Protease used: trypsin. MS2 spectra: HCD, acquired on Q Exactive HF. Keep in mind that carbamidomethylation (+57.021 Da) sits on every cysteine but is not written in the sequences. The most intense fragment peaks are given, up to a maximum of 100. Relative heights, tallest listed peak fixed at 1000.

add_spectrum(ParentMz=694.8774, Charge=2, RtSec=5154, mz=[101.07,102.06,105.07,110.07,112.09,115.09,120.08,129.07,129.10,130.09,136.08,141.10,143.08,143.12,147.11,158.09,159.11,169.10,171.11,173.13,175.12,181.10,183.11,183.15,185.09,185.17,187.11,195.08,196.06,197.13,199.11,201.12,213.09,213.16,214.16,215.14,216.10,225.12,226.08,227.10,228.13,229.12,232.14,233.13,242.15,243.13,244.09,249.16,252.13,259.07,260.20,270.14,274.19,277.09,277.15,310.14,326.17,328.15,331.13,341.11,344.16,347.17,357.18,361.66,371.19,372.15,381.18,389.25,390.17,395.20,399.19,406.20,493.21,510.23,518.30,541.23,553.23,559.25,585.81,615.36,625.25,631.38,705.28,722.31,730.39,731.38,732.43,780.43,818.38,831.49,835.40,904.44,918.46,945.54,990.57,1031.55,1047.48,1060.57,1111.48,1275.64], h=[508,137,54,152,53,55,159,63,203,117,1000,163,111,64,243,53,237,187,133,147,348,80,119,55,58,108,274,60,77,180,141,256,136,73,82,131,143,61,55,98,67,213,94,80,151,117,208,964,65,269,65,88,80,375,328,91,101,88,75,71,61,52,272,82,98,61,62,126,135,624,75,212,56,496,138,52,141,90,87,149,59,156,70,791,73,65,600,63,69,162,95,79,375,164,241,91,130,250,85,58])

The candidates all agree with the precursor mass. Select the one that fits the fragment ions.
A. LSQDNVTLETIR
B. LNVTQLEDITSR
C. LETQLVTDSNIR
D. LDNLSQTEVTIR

A = LSQDNVTLETIR. b and y ions with a match: 10 for A, 3 for B, 3 for C and 4 for D.

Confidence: 99%
What each peak is: 101.07 = immonium Q, 102.06 = immonium E, 112.09 = immonium R-NH3, 158.09 = y1-NH3, 173.13 = a2, 175.12 = y1, 183.11 = b2-H2O, 201.12 = b2, 389.25 = y3, 518.30 = y4, 541.23 = b5-NH3, 585.81 = y10-H2O^2, 631.38 = y5, 732.43 = y6, 831.49 = y7, 945.54 = y8, 1060.57 = y9, 1275.64 = y11
Probable co-eluting peptide: LDQISTDLNNVR, 2+, precursor 694.36. Ions: 229.12 = b2, 274.19 = y2, 357.18 = b3, 615.36 = y5, 730.39 = y6, 918.46 = y8, 1031.55 = y9